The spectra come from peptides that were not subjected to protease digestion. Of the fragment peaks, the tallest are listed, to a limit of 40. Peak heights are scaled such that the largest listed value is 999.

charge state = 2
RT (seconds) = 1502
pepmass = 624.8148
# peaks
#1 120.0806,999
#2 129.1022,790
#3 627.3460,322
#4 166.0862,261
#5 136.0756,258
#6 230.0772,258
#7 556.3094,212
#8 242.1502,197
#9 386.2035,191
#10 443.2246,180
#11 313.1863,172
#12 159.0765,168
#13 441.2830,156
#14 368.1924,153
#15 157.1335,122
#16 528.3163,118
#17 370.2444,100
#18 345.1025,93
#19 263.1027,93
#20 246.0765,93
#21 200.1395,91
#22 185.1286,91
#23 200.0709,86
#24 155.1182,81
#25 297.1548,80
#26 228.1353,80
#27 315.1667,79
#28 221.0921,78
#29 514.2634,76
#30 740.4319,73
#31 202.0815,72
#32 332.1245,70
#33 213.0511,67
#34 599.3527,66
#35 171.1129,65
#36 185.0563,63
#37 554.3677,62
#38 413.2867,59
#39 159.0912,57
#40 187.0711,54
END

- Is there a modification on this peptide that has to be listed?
  No modification to report.

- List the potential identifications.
  DAKAGIALNDNF, probability 0.99

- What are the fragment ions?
  166.09 (y1 +F); 187.07 (b2 +DA); 315.17 (b3 +K); 386.20 (b4 +A); 443.22 (b5 +G); 556.31 (b6 +I); 627.35 (b7 +A); 740.43 (b8 +L); 263.10 (y2-NH3); 297.15 (b3-H2O); 368.19 (b4-H2O); 159.08 (a2); 528.32 (a6); 599.35 (a7); 157.13 (internal-IA-CO); 171.11 (internal-GI); 185.13 (internal-IA); 200.14 (internal-AK); 202.08 (internal-ND-CO); 228.14 (internal-LN); 230.08 (internal-ND); 242.15 (internal-AGI); 313.19 (internal-AGIA); 370.24 (internal-KAGI); 120.08 (F immonium)